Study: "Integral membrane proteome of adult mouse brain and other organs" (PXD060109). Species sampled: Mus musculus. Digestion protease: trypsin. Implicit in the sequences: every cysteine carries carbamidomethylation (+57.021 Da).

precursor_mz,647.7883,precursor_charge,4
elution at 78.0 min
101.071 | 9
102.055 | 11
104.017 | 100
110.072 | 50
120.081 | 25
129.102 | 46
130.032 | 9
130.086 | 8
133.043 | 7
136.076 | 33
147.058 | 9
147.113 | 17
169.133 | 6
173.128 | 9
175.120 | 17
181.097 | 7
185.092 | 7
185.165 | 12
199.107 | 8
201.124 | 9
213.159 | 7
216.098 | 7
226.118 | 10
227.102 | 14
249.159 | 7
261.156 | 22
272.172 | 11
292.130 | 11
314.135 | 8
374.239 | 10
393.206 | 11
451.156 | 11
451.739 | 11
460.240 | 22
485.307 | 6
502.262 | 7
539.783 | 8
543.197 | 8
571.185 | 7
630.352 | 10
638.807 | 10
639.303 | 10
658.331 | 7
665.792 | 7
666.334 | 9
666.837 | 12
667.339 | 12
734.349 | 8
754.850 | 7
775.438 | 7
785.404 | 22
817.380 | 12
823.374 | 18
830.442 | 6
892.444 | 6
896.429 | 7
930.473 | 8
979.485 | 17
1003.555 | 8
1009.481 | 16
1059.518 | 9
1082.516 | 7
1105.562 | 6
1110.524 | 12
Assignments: no assignments
Ranking: unassigned
Observed mass: 2587.124 Da